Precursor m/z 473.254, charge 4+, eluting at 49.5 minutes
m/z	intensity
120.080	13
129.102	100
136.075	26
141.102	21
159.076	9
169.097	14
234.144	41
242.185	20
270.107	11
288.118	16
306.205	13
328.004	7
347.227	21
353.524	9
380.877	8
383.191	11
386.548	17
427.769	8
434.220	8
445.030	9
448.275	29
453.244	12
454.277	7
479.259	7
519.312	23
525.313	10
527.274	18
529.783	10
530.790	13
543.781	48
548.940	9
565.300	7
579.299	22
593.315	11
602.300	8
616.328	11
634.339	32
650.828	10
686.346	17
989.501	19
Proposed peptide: APSLRPKDYEVDATLKS
Assignment confidence: 99%
Other possibilities: none
Mods: none
Chemical formula: C83H136N22O28
Calculated mass: 1888.9894 Da
Matched intensity: 43%
Bonds covered: 8 of 16
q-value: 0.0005
From protein: Collagen alpha-2(I) chain (COL1A2, P08123)
Measured neutral mass: 1888.987 Da
Ion assignments:
136.075	imm(Y)
141.102	a2
169.097	b2
234.144	y2
270.107	internal DAT-H2O
288.118	internal DAT
347.227	y3
448.275	y4
454.277	internal PSLR
519.312	y5
525.313	b5
579.299	b10 2+
616.328	y6-H2O
634.339	y6
686.346	b12 2+

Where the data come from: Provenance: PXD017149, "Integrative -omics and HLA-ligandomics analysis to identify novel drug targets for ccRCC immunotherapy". The sample material stems from Homo sapiens. Recorded for this sample: material: tumor tissue; clinical group: clear cell renal cell carcinoma; extract: HLA class II peptides (Tü39 and L243 immunoprecipitation). The peptides went into the measurement without being digested by a protease. Recorded with HCD fragmentation (instrument: LTQ Orbitrap).